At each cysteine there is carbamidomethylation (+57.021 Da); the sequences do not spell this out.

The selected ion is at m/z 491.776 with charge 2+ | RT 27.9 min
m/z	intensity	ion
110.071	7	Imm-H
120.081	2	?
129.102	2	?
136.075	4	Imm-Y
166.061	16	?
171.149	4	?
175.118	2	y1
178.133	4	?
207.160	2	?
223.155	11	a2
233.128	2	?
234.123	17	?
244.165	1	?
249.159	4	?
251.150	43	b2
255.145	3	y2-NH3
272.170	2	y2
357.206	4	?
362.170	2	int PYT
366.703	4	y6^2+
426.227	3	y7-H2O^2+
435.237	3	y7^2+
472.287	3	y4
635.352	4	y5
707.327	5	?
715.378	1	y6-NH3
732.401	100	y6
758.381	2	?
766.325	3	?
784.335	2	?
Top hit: LHPYTVPR
Estimated probability: 0.99
Close rivals: none in contention
Intensity explained: 73%
Bonds covered: 6 of 7
Protein match: Msx2-interacting protein (SPEN, Q96T58)
Residues: 3186-3193
Order not shown by the fragments: T5-V6

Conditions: The sample originates from Homo sapiens. Peptides were produced with trypsin as the protease. Which fragmentation method? HCD.